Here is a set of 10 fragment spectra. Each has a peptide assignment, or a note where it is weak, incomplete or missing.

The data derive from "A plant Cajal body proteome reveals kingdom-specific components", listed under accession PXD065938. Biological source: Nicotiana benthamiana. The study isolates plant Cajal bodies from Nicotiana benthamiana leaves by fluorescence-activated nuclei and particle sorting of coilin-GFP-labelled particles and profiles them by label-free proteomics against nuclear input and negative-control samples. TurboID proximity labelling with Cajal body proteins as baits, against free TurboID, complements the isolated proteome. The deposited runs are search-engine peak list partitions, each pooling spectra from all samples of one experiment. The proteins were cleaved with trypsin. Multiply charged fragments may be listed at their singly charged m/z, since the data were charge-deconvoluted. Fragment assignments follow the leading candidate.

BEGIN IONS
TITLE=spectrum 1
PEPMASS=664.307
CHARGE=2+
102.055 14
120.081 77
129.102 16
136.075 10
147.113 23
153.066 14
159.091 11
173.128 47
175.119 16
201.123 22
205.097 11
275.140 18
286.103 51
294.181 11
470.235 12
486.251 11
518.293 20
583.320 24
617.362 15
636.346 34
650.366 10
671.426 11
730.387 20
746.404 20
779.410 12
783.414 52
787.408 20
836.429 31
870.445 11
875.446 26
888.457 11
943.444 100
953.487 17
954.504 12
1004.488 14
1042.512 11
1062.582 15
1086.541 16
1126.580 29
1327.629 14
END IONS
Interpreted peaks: 943.444 y7, 120.081 imm. F, 783.414 y6, 286.103 b3, 636.346 y5, 175.119 y1, 153.066 b2-H2O, 1042.512 y8
Match: (+42.01)-AGDVC(+57.02)FSQVFR, probability 80% or something unlisted, probability 20%

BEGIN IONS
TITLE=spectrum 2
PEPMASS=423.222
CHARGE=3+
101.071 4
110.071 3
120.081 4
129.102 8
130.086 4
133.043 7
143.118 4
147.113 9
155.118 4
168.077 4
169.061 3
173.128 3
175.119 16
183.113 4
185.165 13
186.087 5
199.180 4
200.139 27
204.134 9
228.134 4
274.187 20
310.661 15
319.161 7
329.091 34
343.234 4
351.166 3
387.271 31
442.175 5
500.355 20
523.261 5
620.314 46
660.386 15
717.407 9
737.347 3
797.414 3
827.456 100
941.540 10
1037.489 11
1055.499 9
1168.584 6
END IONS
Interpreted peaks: 185.165 a2, 1037.489 y9-H2O, 147.113 y1, 204.134 y2, 1055.499 y9, 129.102 y1-H2O, 319.161 y3, 1168.584 y10, 130.086 y1-NH3, 110.071 imm. H, 797.414 y7
Match: VIEEDHIIN(+0.98)GK, probability 95%
Molecular formula: C55H90N14O20; Protein: Heterogeneous nuclear ribonucleoprotein 1 (LOC104222707, A0A1U7VWW5)

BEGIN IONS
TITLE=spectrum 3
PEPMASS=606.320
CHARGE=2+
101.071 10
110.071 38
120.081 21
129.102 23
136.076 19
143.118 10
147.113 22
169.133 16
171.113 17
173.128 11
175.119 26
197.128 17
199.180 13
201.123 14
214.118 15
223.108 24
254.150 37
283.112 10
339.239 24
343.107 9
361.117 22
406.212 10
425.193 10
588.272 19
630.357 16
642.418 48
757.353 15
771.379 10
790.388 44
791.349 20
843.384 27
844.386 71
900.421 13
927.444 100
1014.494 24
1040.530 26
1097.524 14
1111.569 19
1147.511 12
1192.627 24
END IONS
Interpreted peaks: 927.444 y7, 790.388 y6, 110.071 imm. H, 175.119 y1, 1040.530 y8, 1111.569 y9, 171.113 b2, 630.357 y5, 143.118 a2
Match: VALHC(+57.02)LENVR via the M+1 peak, probability 90%
Molecular formula: C51H87N17O15S

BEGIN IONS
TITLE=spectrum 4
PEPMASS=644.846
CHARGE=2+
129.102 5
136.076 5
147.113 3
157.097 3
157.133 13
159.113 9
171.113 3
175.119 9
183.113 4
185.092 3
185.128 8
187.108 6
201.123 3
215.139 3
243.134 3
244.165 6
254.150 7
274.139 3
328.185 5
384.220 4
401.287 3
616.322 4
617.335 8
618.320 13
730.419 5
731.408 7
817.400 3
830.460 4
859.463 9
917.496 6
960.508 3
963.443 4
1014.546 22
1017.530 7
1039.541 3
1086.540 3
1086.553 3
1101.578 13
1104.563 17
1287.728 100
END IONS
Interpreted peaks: 1104.563 y11, 618.320 y6, 157.133 a2, 175.119 y1, 859.463 y8, 185.128 b2, 1017.530 y10, 731.408 y7, 254.150 b3-H2O, 244.165 a3, 960.508 y9, 1086.553 y11-H2O
Match: ALSGTQLGGQ(+0.98)SIR, probability 55% or ALSGTQ(+0.98)LGGQSIR, probability 40%

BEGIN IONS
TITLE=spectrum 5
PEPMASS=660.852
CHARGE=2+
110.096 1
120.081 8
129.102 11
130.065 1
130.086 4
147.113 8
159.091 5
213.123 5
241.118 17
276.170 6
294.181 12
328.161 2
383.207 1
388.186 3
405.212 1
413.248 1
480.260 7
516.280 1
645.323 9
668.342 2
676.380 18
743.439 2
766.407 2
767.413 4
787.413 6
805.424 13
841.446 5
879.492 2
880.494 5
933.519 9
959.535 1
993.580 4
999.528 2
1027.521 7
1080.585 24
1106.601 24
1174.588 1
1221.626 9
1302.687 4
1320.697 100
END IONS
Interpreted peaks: 1320.697 precursor, 1080.585 y8, 676.380 y5, 241.118 b2, 805.424 y6, 294.181 y2, 129.102 y1-H2O, 645.323 b5, 933.519 y7, 147.113 y1, 120.081 imm. F, 1027.521 b8, 480.260 y3, 276.170 y2-H2O, 787.413 y6-H2O, 841.446 b7, 159.091 imm. W, 213.123 a2, 130.086 y1-NH3, 388.186 b3, 999.528 a8, 405.212 internal FKE, 1174.588 b9, 516.280 b4, 383.207 internal PVW
Match: (+26.02)-VDFKEPVWFK, probability 45% or something unlisted, probability 55%

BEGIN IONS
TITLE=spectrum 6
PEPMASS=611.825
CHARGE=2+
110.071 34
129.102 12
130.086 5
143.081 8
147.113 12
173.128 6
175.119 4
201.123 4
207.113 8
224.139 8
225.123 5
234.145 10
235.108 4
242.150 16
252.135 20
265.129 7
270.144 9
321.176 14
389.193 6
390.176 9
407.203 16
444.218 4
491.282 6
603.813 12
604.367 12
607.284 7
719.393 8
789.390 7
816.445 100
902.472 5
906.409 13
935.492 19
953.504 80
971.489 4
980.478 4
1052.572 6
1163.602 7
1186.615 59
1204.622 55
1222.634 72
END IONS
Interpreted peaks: 816.445 y8, 953.504 y9, 1222.634 precursor, 110.071 imm. H, 252.135 b2-H2O, 935.492 y9-H2O, 407.203 b3, 242.150 a2, 321.176 y3, 604.367 y6, 129.102 y1-H2O, 147.113 y1, 234.145 y2, 270.144 b2, 390.176 b3-NH3, 719.393 y7, 143.081 a1, 789.390 b7, 173.128 internal IS-CO, 1052.572 y10, 491.282 y5, 389.193 b3-H2O, 902.472 b8, 130.086 y1-NH3, 201.123 internal IS, 971.489 b9-H2O
Match: (+42.01)-QVHPDIGISSK, probability 60% or something unlisted, probability 40%

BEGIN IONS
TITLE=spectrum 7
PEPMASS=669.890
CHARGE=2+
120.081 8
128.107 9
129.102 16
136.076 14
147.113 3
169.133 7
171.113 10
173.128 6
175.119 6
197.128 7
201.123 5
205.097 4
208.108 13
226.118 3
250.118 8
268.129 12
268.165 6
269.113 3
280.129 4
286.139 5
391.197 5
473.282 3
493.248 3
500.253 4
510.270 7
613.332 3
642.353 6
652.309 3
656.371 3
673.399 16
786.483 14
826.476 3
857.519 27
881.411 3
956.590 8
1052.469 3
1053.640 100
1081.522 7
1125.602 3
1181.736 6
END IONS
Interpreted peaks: 1053.640 y10, 857.519 y8, 673.399 y6, 786.483 y7, 268.129 b2-H2O, 171.113 internal VA, 956.590 y9, 169.133 internal PV-CO, 197.128 internal PV, 173.128 internal LS-CO, 175.119 y1, 268.165 internal PVA, 1181.736 y11, 286.139 b2, 201.123 internal LS, 656.371 y6-NH3, 269.113 b2-NH3, 473.282 y4
Match: (+42.01)-DKPVALSIVQAR, probability 90%
Molecular formula: C59H103N17O18; Protein: Photosystem I P700 chlorophyll a apoprotein A2 (psaB, Q3C1H9)

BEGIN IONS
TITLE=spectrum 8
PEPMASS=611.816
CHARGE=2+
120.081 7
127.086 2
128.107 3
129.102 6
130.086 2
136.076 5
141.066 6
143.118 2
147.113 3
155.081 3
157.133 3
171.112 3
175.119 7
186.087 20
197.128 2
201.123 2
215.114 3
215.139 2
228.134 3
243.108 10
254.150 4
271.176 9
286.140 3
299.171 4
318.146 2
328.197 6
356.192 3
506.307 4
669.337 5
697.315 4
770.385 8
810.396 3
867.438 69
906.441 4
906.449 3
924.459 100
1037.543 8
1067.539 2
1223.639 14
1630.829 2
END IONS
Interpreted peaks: 924.459 y8, 867.438 y7, 186.087 b3, 271.176 y2-NH3, 770.385 y6, 1037.543 y9, 175.119 y1, 120.081 imm. F, 328.197 a5, 669.337 y5, 299.171 b4, 506.307 y4, 155.081 internal GP, 906.449 y8-H2O, 171.112 internal LG, 356.192 b5, 127.086 internal GP-CO, 143.118 internal LG-CO
Match: GGALGPTM(+31.99)AFLR, probability 90%
Molecular formula: C53H87N15O16S

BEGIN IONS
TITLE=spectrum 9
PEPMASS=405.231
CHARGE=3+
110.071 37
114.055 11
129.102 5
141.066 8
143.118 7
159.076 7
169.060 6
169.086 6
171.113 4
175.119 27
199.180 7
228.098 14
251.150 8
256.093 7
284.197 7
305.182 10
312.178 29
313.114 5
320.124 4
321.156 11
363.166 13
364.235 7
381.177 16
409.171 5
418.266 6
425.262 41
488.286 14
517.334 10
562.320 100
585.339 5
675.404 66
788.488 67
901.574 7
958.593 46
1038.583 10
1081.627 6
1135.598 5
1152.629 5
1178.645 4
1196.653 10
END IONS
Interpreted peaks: 562.320 y4, 788.488 y6, 675.404 y5, 958.593 y8, 425.262 y3, 110.071 imm. H, 312.178 y2, 175.119 y1, 228.098 a2, 114.055 a1, 251.150 internal LH, 256.093 b2, 901.574 y7, 364.235 internal LLH, 143.118 internal GL-CO, 284.197 internal GLL, 409.171 b4-NH3, 313.114 b3, 171.113 internal GL
Match: (+26.02)-DNGLLLHIHR, probability 75% or something unlisted, probability 25%

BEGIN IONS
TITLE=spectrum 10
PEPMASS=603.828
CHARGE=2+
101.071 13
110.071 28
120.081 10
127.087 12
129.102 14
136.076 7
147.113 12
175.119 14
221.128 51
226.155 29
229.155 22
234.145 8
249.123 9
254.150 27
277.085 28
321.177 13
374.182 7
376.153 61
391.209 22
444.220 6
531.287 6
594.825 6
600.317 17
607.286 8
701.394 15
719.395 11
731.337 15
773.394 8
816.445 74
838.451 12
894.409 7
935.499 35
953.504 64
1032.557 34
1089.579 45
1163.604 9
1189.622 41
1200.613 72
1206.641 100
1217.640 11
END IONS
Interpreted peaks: 1206.641 precursor, 816.445 y8, 953.504 y9, 935.499 y9-H2O, 226.155 a2, 110.071 imm. H, 254.150 b2, 391.209 b3, 129.102 y1-H2O, 321.177 y3, 101.071 imm. Q, 147.113 y1, 127.087 a1, 719.395 y7, 773.394 b7, 234.145 y2, 374.182 b3-NH3, 594.825 precursor-H2O++
Match: (+26.02)-QVHPDIGISSK, probability 75% or something unlisted, probability 25%